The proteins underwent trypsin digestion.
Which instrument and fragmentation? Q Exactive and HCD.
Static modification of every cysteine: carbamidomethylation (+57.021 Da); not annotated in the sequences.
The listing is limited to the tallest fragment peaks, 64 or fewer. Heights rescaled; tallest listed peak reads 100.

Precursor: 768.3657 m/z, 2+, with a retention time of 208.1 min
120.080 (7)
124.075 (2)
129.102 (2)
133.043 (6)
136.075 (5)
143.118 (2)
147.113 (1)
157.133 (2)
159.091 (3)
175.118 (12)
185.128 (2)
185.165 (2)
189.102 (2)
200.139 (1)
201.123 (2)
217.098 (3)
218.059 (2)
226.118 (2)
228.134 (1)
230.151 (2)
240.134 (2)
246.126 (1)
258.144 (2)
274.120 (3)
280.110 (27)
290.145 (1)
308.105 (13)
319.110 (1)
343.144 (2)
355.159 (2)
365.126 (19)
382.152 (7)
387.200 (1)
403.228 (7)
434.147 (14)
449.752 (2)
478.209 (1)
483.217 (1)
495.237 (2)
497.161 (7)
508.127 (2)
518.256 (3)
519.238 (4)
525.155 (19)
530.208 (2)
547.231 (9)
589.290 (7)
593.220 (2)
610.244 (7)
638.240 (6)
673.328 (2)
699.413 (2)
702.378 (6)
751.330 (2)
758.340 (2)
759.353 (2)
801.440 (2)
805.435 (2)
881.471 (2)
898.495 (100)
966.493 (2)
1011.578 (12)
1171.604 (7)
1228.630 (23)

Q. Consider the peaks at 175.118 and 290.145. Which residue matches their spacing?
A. The gap comes to 115.027. The residue that fits is aspartate (D), residue mass 115.027.

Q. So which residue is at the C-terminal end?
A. It is arginine (R).

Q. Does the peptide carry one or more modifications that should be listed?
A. Modifications to report: none.

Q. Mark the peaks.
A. 175.12: y1+ +R, 290.15: y2+ +D, 403.23: y3+ +L, 518.26: y4+ +D, 589.29: y5+ +A, 702.38: y6+ +I, 801.44: y7+ +V, 898.50: y8+ +P, 449.75: y8++, 1011.58: y9+ +I, 1171.60: y10+ +C, 1228.63: y11+ +G, 308.11: b2+ +CF, 365.13: b3+ +G, 525.16: b4+ +C, 638.24: b5+ +I, 881.47: y8-NH3+, 133.04: a1+, 280.11: a2+, 497.16: a4+, 610.24: a5+, 157.13: int. IA-CO, 185.13: int. IA, 218.06: int. GC, 246.13: int. CI-CO, 274.12: int. CI, 478.21: int. FGCI, 120.08: imm(F)

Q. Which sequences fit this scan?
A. CFGCIPVIADLDR [near certain]

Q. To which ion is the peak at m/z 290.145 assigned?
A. The peak at m/z 290.145 is assigned to y2+, which represents the last 2 residues (DR), charge 1+.